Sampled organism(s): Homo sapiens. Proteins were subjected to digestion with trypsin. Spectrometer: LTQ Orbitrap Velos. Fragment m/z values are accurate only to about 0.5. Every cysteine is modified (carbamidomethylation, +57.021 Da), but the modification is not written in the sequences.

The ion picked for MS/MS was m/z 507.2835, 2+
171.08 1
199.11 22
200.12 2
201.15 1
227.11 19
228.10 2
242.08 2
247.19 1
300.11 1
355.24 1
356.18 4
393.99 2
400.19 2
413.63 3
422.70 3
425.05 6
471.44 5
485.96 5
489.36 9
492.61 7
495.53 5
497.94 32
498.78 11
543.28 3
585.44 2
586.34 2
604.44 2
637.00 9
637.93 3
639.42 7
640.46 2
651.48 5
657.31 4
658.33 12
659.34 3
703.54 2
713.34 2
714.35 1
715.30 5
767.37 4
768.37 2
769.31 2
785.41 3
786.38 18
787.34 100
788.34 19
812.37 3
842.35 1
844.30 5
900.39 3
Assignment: LIEDSTLSK(+8)
Assignment confidence: 99%
Mods: a heavy SILAC label on K9
Chemical formula: C37[13C]6H76N8[15N]2O17
Calculated monoisotopic mass: 1012.5532 Da
Precursor error: -0.7 ppm
Bond coverage: 6 of 8
Species: Homo sapiens
Order taken from the database: S5-T6, S8-K9
Peak assignments:
199.11	a_2+
227.11	b_2+
242.08	y_2+
355.24	y_3+
356.18	b_3+
497.94	precursor-H2O++
543.28	y_5+
658.33	y_6+
787.34	y_7+
788.34	y_7+ M+1
900.39	y_8+